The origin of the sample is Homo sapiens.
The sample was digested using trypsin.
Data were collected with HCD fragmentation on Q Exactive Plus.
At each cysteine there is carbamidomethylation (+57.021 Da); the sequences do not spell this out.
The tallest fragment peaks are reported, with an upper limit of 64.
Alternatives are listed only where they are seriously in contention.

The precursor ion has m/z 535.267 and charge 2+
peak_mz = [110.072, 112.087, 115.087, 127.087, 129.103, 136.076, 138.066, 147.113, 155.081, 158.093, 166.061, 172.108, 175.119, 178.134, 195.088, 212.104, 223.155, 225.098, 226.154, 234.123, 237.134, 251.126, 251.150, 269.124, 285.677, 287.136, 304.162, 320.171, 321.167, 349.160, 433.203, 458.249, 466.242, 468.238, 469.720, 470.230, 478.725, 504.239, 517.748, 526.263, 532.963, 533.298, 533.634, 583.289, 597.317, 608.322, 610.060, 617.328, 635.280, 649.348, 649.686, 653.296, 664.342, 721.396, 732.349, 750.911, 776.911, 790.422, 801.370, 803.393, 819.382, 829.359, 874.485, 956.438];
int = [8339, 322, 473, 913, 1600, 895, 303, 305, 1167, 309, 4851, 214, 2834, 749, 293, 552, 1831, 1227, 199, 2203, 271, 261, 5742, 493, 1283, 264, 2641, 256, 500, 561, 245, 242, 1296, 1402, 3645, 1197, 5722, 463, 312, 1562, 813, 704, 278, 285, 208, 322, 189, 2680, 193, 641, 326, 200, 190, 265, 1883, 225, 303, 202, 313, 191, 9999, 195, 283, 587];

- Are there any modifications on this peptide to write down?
  No, none to report.

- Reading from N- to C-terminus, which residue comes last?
  The residue is arginine (R).

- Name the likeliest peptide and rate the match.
  IHSDLAEER 99%

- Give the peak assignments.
  immonium H (110.072) | immonium R-NH3 (112.087) | y1-NH3 (158.093) | y1 (175.119) | a2 (223.155) | int. HS (225.098) | b2 (251.150) | y2-NH3 (287.136) | y2 (304.162) | b3-H2O (320.171) | y3 (433.203) | y8-H2O^2 (469.720) | y8^2 (478.725) | y4 (504.239) | precursor-H2O^2 (526.263) | y5 (617.328) | y6 (732.349) | y7-H2O (801.370) | y7 (819.382) | y8 (956.438)

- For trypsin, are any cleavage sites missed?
  None.

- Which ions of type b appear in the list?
  b2.

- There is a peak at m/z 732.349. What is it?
  m/z 732.349 corresponds to y6, i.e. the last 6 residues (DLAEER), charge 1+.